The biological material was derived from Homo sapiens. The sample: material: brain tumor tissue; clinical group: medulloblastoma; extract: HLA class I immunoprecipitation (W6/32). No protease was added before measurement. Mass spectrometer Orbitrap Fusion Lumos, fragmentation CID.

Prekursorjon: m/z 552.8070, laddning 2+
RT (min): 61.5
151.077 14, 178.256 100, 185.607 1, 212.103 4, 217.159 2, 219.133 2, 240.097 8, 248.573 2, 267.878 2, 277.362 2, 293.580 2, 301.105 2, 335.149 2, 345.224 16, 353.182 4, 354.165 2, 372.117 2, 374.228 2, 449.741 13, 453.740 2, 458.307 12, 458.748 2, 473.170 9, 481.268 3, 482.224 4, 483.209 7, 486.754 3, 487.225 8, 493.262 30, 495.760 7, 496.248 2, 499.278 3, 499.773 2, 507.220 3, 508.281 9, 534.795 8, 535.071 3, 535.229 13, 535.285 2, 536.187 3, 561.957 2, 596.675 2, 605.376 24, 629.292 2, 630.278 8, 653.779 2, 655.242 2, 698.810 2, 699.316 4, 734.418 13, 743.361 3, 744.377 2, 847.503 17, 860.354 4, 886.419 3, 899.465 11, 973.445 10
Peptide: QELEFLRVA
Certainty: high, 99%
Modified residues: none | Precursor mass error: +1.8 ppm | Bond coverage: 7 of 8 | Source protein: Ski oncogene (SKI, P12755) | Organism: Homo sapiens | Neutral mass: 1103.599 Da
Annotation: y3 at 345.22 | y4 at 458.31 | y5 at 605.38 | y6 at 734.42 | y7 at 847.50 | b7++ at 458.75 | b8++ at 508.28 | b2-H2O at 240.10 | b3-H2O at 353.18 | b3-NH3 at 354.17 | b4-H2O at 482.22 | b4-NH3 at 483.21 | b5-H2O at 629.29 | b5-NH3 at 630.28 | b6-NH3 at 743.36 | b7-NH3 at 899.47 | b7-H2O++ at 449.74 | b8-H2O++ at 499.28 | b8-NH3++ at 499.77